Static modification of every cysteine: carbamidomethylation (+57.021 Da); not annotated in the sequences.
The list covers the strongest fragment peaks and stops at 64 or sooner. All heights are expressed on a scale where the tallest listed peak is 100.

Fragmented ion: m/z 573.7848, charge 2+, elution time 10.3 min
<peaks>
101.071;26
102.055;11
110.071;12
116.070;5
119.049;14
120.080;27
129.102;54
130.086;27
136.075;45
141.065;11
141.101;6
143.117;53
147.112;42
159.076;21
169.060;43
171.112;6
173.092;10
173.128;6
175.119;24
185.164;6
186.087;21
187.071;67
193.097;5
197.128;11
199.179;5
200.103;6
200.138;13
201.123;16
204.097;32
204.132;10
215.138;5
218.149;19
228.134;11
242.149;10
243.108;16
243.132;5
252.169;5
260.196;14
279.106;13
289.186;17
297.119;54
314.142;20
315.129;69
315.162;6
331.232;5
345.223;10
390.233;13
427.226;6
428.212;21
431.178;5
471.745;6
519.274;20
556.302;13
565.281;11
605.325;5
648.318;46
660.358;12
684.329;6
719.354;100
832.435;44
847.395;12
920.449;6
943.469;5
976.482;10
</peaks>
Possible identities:
  [+27.9949]-SAQLAEETAAK (0.85)
  S[+27.9949]AQLAEETAAK (0.05)
The peaks do not settle the modification site.
Modified residues: formylation on the N-terminus | Formula: C47H79N13O20 | Calculated monoisotopic mass: 1145.5564 Da | Precursor error: -1.2 ppm | Explained intensity: 61% | Backbone bonds with an ion: 9 of 10 | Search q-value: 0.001 | Protein: Myosin-2 heavy chain (mhcA, P08799) | Protein positions: 1212-1222 | Taxon: Dictyostelium discoideum | Order taken from the database: S1-A2
Annotation for the first candidate:
101.07: imm Q
102.06: imm E
129.10: y1-H2O
130.09: y1-NH3
147.11: y1
159.08: a2
169.06: b2-H2O
173.09: internal-TA
187.07: b2
200.10: internal-AQ
200.14: y2-H2O
201.12: y2-NH3
218.15: y2
242.15: internal-QL
289.19: y3
297.12: b3-H2O
315.13: b3
390.23: y4
428.21: b4
431.18: internal-AEET
471.75: y9-H2O^2+
519.27: y5
648.32: y6
719.35: y7
832.44: y8
943.47: y9-NH3

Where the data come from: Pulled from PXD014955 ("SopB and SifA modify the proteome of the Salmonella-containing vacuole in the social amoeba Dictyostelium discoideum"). The study covers Dictyostelium discoideum and Salmonella enterica subsp. enterica serovar Typhimurium str. 14028S. The sample: fraction: gel slice 3. Enzymatic digestion was performed using trypsin. Note that the data were acquired on Q Exactive with HCD fragmentation.